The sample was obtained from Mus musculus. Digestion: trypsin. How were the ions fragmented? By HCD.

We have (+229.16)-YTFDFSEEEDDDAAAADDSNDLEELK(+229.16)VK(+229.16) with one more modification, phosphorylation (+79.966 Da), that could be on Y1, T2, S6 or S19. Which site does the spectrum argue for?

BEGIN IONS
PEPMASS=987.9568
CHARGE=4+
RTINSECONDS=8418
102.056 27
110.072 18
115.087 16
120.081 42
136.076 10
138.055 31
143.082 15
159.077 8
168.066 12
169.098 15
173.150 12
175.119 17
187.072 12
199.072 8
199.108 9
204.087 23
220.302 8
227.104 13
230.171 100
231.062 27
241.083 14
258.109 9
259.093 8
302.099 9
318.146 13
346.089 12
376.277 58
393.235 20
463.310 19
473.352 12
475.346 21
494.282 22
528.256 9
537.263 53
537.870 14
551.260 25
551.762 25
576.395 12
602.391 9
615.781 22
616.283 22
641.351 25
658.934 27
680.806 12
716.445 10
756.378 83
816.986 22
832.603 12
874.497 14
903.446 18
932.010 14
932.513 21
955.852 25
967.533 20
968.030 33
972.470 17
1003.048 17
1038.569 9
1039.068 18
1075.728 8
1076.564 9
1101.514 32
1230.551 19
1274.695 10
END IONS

S6 accounts for b2 at 494.282, b3 at 641.351 and b4 at 756.378, which T2 cannot do. Looking at b2 at 494.282, b3 at 641.351 and b4 at 756.378, the match is with S6, not with Y1. The modification must be on S6, not on S19, to fit y10^2 at 816.986, y13^2 at 967.533 and y14^2 at 1003.048. The site of modification is S6; the peptide is (+229.16)-YTFDFS(+79.97)EEEDDDAAAADDSNDLEELK(+229.16)VK(+229.16).

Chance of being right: 99%
Marked peaks:
102.056: immonium E
115.087: int. AA-28
120.081: immonium F
136.076: immonium Y
143.082: int. AA
159.077: int. DA-28
187.072: int. DA
230.171: cleaved tag
231.062: int. DD
241.083: int. EE-18
258.109: int. DAA
259.093: int. EE
302.099: int. DDA
346.089: int. DDD
376.277: y1
393.235: b1
473.352: y4^2
475.346: y2
494.282: b2
537.870: y5^2
602.391: y6^2
641.351: b3
658.934: y7^2
716.445: y8^2
756.378: b4
816.986: y10^2
832.603: y3
874.497: y11^2
903.446: b5
932.010: y12^2
932.513: y12^2 13C
967.533: y13^2
968.030: y13^2 13C
972.470: b6-98
1003.048: y14^2
1038.569: y15^2
1039.068: y15^2 13C
1101.514: b7-98
1230.551: b8-98